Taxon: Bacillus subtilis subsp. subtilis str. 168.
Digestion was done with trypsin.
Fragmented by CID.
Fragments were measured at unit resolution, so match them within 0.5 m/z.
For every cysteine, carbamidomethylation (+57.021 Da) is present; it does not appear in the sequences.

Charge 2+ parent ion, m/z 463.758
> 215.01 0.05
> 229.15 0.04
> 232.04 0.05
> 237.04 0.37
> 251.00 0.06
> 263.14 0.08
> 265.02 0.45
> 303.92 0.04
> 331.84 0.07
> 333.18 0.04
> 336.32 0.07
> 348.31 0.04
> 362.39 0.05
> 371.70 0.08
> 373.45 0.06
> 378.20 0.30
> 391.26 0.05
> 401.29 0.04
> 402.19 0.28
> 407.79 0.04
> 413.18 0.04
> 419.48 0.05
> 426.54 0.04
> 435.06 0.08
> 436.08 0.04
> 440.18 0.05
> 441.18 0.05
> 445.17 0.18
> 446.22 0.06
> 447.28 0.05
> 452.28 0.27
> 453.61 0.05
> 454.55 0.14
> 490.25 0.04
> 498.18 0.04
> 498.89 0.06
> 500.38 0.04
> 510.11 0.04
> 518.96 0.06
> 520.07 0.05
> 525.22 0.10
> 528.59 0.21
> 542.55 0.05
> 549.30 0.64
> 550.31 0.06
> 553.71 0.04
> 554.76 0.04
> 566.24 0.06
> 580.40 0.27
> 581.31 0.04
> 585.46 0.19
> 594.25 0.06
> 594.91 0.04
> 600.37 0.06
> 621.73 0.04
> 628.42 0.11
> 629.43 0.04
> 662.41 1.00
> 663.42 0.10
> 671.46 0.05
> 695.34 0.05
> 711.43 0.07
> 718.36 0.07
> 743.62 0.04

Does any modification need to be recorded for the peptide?
Negative.

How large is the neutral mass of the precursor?
925.501 Da, calculated as (m/z − 1.00728) × 2.

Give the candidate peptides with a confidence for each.
* TYIFGIGR [98%]

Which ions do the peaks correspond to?
232.04 -> y2, 402.19 -> y4, 549.30 -> y5, 662.41 -> y6, 265.02 -> b2, 378.20 -> b3, 525.22 -> b4, 695.34 -> b6, 237.04 -> a2, 454.55 -> parent-H2O 2+, 550.31 -> y5 iso1, 663.42 -> y6 iso1

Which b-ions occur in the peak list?
b2, b3, b4 and b6.

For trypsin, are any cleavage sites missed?
No site was missed.

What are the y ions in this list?
y2, y4, y5 and y6.

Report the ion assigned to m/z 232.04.
Identity of m/z 232.04: y2 - the last 2 residues (GR), charge 1+.